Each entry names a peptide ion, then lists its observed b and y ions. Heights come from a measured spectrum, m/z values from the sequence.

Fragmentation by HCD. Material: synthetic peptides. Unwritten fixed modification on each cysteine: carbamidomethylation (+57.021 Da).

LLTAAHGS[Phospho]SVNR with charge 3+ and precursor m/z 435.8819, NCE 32
175.119	46 "y1"
227.175	30 "b2"
289.162	15 "y2"
388.230	7 "y3"
418.674	100 "y7²⁺"
454.193	39 "y8²⁺"
475.262	26 "y4"
489.711	25 "y9²⁺"
540.235	62 "y10²⁺"
596.777	14 "y11²⁺"
699.282	9 "y6"
836.341	10 "y7"
907.378	6 "y8"

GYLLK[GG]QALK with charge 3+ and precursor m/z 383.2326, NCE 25
147.113	82 "y1"
221.092	73 "b2"
260.197	27 "y2"
331.234	29 "y3"
334.176	31 "b3"
351.219	26 "y5²⁺"
407.761	95 "y6²⁺"
459.293	49 "y4"
464.303	90 "y7²⁺"
545.835	18 "y8²⁺"
701.430	100 "y5"
814.515	30 "y6"

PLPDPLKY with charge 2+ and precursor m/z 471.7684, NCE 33
182.081	11 "y1"
211.144	79 "b2"
308.197	3 "b3"
310.176	52 "y2"
366.700	23 "y6²⁺"
423.224	47 "b4"
520.313	100 "y4"
633.361	4 "b6"
635.340	11 "y5"
732.393	77 "y6"
845.477	7 "y7"

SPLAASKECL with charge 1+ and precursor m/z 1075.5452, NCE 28
369.213	34 "b4"
440.250	48 "b5"
527.282	36 "b6"
549.270	49 "y4"
636.302	78 "y5"
655.377	58 "b7"
707.339	41 "y6"
778.376	42 "y7"
784.420	100 "b8"
891.460	14 "y8"
944.451	61 "b9"